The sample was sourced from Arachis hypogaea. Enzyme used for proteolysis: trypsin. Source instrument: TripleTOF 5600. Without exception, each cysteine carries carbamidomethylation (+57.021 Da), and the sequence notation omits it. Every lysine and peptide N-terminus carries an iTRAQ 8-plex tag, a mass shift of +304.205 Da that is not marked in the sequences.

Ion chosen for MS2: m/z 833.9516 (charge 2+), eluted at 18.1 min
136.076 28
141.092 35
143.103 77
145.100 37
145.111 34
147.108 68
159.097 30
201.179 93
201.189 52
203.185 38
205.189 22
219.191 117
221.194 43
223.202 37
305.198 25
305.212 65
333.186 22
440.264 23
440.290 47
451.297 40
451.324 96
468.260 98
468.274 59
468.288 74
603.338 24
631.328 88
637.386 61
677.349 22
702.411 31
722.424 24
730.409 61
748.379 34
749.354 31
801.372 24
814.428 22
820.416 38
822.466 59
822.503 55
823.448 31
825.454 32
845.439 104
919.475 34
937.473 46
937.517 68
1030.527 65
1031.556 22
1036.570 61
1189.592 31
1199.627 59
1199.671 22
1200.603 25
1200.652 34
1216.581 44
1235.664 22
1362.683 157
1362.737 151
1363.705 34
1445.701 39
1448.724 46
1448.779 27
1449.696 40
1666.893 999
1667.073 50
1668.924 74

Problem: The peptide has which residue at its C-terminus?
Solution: Lysine, i.e. K.

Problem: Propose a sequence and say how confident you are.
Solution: YYVDGQWK (99%)

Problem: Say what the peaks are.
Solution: 451.324 (y1); 637.386 (y2); 822.466 (y4); 937.517 (y5); 1036.570 (y6); 1199.627 (y7); 468.274 (b1); 631.328 (b2); 730.409 (b3); 845.439 (b4); 1030.527 (b6); 1216.581 (b7); 440.290 (a1); 603.338 (a2); 702.411 (a3); 825.454 (p-NH3^2); 1666.893 (p); 136.076 (Y immonium); 305.212 (tag ion)